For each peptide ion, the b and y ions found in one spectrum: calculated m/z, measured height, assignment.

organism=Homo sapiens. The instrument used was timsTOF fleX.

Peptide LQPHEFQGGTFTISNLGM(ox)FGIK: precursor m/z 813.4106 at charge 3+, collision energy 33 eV
722.879 <11> y13²⁺
752.373 <100> b6
885.944 <87> b16²⁺
895.471 <65> y8
917.464 <71> y17²⁺
937.453 <25> b8
982.503 <88> y9
987.973 <34> b18²⁺
994.474 <48> b9
1061.507 <34> b19²⁺
1090.017 <71> b20²⁺
1095.522 <11> b10
1095.587 <48> y10
1099.041 <33> y20²⁺
1146.560 <34> b21²⁺
1196.634 <55> y11

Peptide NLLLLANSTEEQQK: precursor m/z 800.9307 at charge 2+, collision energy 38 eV
762.363 <24> y6
849.395 <31> y7
963.438 <35> y8
1034.475 <100> y9
1069.589 <38> b10
1147.559 <39> y10
1260.643 <27> y11

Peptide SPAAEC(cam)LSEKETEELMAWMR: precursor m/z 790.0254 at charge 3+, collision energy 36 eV
601.772 <30> b11²⁺
616.240 <59> b6
648.292 <82> y10²⁺
652.295 <56> b12²⁺
807.400 <32> y6
820.376 <68> y13²⁺
837.880 <13> b15²⁺
876.918 <100> y14²⁺
903.400 <41> b16²⁺
936.443 <74> y7
938.919 <37> b17²⁺
945.398 <28> b9
956.934 <54> y15²⁺
1021.455 <77> y16²⁺
1031.958 <15> b18²⁺
1056.974 <34> y17²⁺
1065.486 <33> y8
1092.492 <53> y18²⁺
1202.536 <52> b11

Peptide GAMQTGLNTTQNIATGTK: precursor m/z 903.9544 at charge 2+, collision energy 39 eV
832.452 <27> y8
874.409 <21> b9
933.500 <100> y9
975.456 <8> b10
1034.548 <96> y10
1103.515 <37> b11
1148.591 <52> y11
1261.675 <33> y12

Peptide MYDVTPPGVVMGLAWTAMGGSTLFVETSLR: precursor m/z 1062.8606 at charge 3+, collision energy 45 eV
851.462 <35> y7
878.440 <92> y16²⁺
964.546 <35> y8
1064.532 <100> y20²⁺
1065.594 <53> y9
1152.626 <49> y10
1209.647 <40> y11
1266.669 <100> y12

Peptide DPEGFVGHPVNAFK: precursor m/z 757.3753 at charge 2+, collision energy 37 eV
399.151 <100> b4
546.219 <42> b5
645.288 <11> b6
675.382 <23> y6
839.368 <32> b8
869.463 <83> y8
968.531 <61> y9
1035.489 <27> b10
1172.621 <26> y11

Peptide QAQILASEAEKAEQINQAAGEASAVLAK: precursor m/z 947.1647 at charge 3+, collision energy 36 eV
845.473 <46> y9
899.987 <80> y18²⁺
912.479 <100> b9
916.510 <85> y10
926.974 <92> b17²⁺
962.492 <69> b18²⁺
987.547 <74> y11
998.011 <36> b19²⁺
1000.026 <69> y20²⁺
1026.521 <92> b20²⁺
1041.521 <18> b10
1108.064 <95> y22²⁺
1115.605 <75> y12
1143.582 <80> y23²⁺
1256.666 <82> y25²⁺

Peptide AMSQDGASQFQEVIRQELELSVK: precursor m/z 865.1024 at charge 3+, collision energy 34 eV
923.507 <100> y15²⁺
967.023 <16> y16²⁺
1031.052 <87> y18²⁺
1088.566 <85> y19²⁺
1151.479 <67> b11
1196.111 <76> y21²⁺

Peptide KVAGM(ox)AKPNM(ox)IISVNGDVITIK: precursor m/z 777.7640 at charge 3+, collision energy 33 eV
859.488 <54> y8
913.492 <46> b9
929.482 <85> b18²⁺
958.557 <62> y9
986.024 <100> b19²⁺
988.531 <99> y18²⁺
1017.042 <61> y19²⁺
1036.548 <52> b20²⁺
1045.589 <83> y10
1052.561 <65> y20²⁺
1093.090 <96> b21²⁺
1102.095 <52> y21²⁺
1158.673 <75> y11

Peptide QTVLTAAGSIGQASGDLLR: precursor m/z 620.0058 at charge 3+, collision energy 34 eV
658.352 <46> y14²⁺
859.463 <39> y8
916.485 <100> y9
999.547 <46> b11
1029.569 <16> y10